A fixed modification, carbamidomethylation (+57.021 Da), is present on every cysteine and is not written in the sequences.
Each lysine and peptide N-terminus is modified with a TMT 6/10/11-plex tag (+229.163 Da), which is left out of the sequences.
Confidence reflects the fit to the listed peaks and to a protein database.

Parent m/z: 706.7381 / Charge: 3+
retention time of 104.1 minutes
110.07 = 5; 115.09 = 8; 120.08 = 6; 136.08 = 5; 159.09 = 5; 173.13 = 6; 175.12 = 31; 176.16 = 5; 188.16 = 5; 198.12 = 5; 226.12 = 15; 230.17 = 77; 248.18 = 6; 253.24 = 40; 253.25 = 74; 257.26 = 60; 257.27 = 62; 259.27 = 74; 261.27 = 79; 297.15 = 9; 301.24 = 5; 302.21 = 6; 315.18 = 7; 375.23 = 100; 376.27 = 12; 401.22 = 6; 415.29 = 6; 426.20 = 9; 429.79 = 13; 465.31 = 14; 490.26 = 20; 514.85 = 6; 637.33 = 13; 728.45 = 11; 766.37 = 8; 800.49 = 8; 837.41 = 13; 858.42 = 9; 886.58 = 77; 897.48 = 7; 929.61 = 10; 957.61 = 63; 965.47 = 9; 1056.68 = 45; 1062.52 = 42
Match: VKAEAVPQAEFN(deam)SLR
Est. probability: 99%
Other possibilities: none close
PTMs: deamidation on N12; Calculated mass: 2117.1886 Da; Mass error: +1.8 ppm; Bonds covered: 10 of 14; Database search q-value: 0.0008; Protein's organism: Mytilus galloprovincialis; Measured neutral mass: 2117.192 Da
Fragment annotation: immonium F at 120.08 | y1 at 175.12 | intact tag at 230.17 | internal-PQA at 297.15 | a1 at 301.24 | y3 at 375.23 | internal-PQAE at 426.20 | y4 at 490.26 | y5 at 637.33 | y6 at 766.37 | y7 at 837.41 | b4 at 886.58 | a5 at 929.61 | b5 at 957.61 | y8 at 965.47 | b6 at 1056.68 | y9 at 1062.52

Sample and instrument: Taxon: Mytilus galloprovincialis. Protease for the digest: trypsin. Spectra from LTQ Orbitrap Elite.